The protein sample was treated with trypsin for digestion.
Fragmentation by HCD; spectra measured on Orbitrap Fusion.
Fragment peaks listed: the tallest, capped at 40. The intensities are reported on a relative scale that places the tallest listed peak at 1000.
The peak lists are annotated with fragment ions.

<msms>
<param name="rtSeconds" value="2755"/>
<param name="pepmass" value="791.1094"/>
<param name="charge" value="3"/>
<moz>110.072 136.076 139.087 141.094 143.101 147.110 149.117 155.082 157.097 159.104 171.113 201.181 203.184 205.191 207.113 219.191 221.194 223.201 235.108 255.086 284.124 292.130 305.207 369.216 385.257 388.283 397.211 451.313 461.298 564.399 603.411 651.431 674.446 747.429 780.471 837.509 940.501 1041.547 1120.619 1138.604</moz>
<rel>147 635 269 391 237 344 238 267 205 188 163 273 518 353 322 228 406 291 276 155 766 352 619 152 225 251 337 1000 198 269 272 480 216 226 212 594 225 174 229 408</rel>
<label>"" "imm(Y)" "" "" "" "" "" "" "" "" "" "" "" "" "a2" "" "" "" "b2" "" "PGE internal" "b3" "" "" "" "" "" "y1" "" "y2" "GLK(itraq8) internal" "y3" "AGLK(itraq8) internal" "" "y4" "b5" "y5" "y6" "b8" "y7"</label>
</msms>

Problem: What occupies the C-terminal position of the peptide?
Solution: K (lysine).

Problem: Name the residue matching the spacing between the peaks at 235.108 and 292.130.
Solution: The separation is 57.022, consistent with glycine (G) at residue mass 57.021.

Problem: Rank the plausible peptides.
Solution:
  YAGLK(itraq8)PGELPTC(cam)ESLK(itraq8) (prob. 99%)